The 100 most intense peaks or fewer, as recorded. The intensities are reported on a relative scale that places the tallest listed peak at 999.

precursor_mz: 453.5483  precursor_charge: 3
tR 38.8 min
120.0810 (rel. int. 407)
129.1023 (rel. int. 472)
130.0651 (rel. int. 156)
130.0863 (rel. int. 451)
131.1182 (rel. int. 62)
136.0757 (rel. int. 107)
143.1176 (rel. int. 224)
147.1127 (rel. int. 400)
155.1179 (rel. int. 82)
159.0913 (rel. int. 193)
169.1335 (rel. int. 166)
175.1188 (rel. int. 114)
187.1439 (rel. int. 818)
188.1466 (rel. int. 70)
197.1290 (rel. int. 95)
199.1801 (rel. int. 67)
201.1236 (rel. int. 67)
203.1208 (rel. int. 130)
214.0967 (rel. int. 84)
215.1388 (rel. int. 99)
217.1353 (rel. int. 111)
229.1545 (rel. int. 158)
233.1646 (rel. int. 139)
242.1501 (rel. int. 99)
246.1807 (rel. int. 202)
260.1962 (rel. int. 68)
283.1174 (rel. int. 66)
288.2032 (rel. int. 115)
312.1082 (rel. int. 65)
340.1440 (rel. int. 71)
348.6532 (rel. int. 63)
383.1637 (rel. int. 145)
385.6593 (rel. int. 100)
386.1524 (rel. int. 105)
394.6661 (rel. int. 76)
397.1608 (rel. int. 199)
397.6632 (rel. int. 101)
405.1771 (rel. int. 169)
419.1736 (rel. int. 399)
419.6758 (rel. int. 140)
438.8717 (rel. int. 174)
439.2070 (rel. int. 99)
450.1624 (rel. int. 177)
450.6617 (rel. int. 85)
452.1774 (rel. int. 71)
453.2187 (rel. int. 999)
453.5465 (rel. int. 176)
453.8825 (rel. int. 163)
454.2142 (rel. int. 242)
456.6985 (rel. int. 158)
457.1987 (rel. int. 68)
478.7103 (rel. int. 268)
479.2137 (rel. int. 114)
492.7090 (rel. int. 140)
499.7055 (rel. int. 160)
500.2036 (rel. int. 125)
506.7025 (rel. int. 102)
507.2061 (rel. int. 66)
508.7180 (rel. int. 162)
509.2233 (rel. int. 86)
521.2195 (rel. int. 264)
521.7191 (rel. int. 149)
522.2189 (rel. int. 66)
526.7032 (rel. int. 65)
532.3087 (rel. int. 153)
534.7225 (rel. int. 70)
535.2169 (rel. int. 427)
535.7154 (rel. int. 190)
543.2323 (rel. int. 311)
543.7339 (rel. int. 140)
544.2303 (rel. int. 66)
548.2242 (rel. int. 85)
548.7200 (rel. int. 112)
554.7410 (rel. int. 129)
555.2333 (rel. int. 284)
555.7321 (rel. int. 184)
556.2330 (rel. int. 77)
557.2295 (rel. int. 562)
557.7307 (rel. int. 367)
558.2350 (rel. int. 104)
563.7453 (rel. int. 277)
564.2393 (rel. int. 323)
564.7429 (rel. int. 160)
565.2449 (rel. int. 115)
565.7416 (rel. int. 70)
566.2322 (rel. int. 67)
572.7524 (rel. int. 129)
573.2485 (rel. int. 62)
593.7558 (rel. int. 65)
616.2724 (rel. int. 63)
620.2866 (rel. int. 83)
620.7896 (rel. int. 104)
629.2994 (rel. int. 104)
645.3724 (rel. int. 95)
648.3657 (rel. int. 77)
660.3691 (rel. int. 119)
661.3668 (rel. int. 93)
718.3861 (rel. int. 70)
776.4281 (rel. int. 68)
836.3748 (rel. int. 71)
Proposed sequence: TLQLDNNFEVK, carrying a calcium ion in place of two protons (+37.947 Da) at an undetermined site
Confidence: fairly high
Protein match: Pre-mRNA-processing factor 19 (PRPF19, Q9UMS4)
Protein positions: 429-439
Species: Homo sapiens
Observed mass: 1357.623 Da
Peak labels: 147.1127 y1+ | 246.1807 y2+ | 508.7180 y8++ | 572.7524 y9++ | 629.2994 y10++ | 215.1388 b2+ | 129.1023 y1-H2O+ | 130.0863 y1-NH3+ | 229.1545 y2-NH3+ | 563.7453 y9-H2O++ | 564.2393 y9-NH3++ | 620.2866 y10-H2O++ | 197.1290 b2-H2O+ | 187.1439 a2+ | 453.5465 p+++ | 120.0810 Imm-F | 188.1466 a2+ isotope | 453.8825 p+++ isotope | 454.2142 p+++ 2nd isotope | 509.2233 y8++ isotope | 564.7429 y9-NH3++ isotope | 565.2449 y9-NH3++ 2nd isotope | 565.7416 y9-NH3++ 3rd isotope | 573.2485 y9++ isotope | 620.7896 y10-H2O++ isotope

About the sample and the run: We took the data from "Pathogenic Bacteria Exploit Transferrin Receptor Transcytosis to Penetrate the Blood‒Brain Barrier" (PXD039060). Sample origin: Homo sapiens. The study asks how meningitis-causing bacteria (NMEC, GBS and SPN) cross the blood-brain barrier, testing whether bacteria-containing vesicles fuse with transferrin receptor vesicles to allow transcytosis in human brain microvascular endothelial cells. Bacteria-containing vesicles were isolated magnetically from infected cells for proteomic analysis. Sample details: strain: HBMEC (human brain microvascular endothelial cells). Cleavage enzyme: trypsin. These are HCD spectra acquired on Q Exactive HF.